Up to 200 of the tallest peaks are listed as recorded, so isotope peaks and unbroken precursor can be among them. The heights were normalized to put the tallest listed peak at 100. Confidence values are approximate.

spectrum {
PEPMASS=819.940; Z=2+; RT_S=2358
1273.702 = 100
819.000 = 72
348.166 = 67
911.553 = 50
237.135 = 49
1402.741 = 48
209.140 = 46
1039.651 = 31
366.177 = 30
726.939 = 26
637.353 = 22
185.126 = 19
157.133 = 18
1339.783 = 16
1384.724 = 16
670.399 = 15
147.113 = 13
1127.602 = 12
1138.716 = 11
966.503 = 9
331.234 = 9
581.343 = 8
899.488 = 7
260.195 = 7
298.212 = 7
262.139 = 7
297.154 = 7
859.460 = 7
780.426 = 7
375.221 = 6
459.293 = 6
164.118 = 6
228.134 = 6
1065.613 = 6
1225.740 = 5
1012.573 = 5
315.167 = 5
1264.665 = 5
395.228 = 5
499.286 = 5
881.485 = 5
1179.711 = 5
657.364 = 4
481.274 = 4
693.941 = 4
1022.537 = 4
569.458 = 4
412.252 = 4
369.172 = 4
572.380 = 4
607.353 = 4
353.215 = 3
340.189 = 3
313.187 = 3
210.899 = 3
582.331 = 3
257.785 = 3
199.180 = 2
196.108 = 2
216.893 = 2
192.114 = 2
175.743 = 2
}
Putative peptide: HVEPPLSVYLELDK (99%)
Modified residues: none; Elemental formula: C76H119N17O23; Theoretical neutral mass: 1637.8665 Da; Matched intensity: 50%; Bonds covered: 8 of 13; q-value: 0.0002; Precursor neutral mass: 1637.865 Da; Stretches of unproven order: H1-V2, P4-L6, S7-V8, L10-E11
Explained peaks: y1 at 147.113; a2 at 209.140; b2 at 237.135; y2 at 262.139; b3-18 at 348.166; b3 at 366.177; y3 at 375.221; PPLS internal at 395.228; y11^2 at 637.353; PPLSVY internal at 657.364; b8 at 859.460; y8 at 966.503; b9 at 1022.537; b11 at 1264.665; y11 at 1273.702; y12-18 at 1384.724; y12 at 1402.741
Further peaks fit a co-eluting peptide: AILNSVKPELLQALK, charge 2, m/z 819.00; its peaks: b2 at 185.126; y2 at 260.195; b3 at 298.212; y3 at 331.234; b4 at 412.252; y4 at 459.293; b5 at 499.286; y5 at 572.380; y8 at 911.553; y9 at 1039.651; y10 at 1138.716; y12 at 1339.783

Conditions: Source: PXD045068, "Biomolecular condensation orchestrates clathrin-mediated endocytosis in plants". Derived from Arabidopsis thaliana. Digestion was done with trypsin. The spectra were recorded on Q Exactive.